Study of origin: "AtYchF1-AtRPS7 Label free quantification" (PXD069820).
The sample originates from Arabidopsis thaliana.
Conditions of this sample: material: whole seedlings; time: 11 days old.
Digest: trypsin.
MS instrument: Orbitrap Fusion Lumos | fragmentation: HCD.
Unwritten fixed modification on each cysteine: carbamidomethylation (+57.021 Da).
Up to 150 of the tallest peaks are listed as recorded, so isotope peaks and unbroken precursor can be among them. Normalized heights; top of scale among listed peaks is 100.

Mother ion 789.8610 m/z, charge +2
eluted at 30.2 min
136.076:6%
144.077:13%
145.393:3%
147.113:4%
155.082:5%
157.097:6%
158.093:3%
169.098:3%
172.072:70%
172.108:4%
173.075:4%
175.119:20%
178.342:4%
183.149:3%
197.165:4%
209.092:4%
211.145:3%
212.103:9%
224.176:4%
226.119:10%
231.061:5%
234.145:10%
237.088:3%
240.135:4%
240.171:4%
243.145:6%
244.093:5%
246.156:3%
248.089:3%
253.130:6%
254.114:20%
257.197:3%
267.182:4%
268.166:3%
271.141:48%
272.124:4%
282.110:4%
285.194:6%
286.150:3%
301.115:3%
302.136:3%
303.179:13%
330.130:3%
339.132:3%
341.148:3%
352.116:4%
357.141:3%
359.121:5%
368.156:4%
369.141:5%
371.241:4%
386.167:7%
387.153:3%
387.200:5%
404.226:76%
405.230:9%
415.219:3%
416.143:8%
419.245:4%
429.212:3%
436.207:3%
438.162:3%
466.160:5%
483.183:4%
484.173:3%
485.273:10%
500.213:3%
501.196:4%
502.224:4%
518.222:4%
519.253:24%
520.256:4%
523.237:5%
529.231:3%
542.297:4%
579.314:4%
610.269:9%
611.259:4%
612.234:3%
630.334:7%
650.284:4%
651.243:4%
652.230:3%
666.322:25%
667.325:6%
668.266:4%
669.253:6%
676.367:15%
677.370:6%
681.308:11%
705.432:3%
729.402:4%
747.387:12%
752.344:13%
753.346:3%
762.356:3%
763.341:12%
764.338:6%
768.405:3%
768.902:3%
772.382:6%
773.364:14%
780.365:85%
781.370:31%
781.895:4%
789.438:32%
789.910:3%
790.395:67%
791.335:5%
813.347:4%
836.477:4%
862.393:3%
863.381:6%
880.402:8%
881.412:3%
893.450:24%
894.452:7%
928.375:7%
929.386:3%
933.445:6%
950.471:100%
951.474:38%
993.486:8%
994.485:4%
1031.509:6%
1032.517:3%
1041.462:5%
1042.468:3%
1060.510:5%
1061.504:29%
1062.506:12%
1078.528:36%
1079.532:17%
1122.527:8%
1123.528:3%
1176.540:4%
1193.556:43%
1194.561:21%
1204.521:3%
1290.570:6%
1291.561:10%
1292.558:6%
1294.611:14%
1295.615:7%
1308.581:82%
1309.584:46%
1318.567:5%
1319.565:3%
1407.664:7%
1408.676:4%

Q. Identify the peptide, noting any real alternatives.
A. NGVDDQGINFDTGAR
P(correct): 0.99

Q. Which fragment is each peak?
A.
| m/z | ion |
|---|---|
| 144.077 | a2 |
| 157.097 | internal GV |
| 158.093 | y1-NH3 |
| 172.072 | b2 |
| 173.075 | b2 13C |
| 175.119 | y1 |
| 231.061 | internal DD |
| 243.145 | a3 |
| 244.093 | internal DQ |
| 246.156 | y2 |
| 253.130 | b3-H2O |
| 254.114 | b3-NH3 |
| 271.141 | b3 |
| 272.124 | internal GVD |
| 286.150 | y3-NH3 |
| 301.115 | internal DQG |
| 303.179 | y3 |
| 330.130 | internal VDD |
| 359.121 | internal DDQ |
| 368.156 | b4-H2O |
| 369.141 | b4-NH3 |
| 386.167 | b4 |
| 387.153 | internal GVDD |
| 387.200 | y4-NH3 |
| 404.226 | y4 |
| 405.230 | y4 13C |
| 416.143 | internal DDQG |
| 483.183 | b5-H2O |
| 484.173 | b5-NH3 |
| 501.196 | b5 |
| 502.224 | y5-NH3 |
| 519.253 | y5 |
| 520.256 | y5 13C |
| 666.322 | y6 |
| 667.325 | y6 13C |
| 668.266 | b7-H2O |
| 669.253 | b7-NH3 |
| 762.356 | y7-H2O |
| 763.341 | y7-NH3 |
| 764.338 | y7-NH3 13C |
| 780.365 | y7 |
| 781.370 | y7 13C |
| 893.450 | y8 |
| 894.452 | y8 13C |
| 933.445 | y9-NH3 |
| 950.471 | y9 |
| 951.474 | y9 13C |
| 1060.510 | y10-H2O |
| 1061.504 | y10-NH3 |
| 1062.506 | y10-NH3 13C |
| 1078.528 | y10 |
| 1079.532 | y10 13C |
| 1176.540 | y11-NH3 |
| 1193.556 | y11 |
| 1194.561 | y11 13C |
| 1290.570 | y12-H2O |
| 1291.561 | y12-NH3 |
| 1292.558 | y12-NH3 13C |
| 1308.581 | y12 |
| 1309.584 | y12 13C |
| 1407.664 | y13 |
| 1408.676 | y13 13C |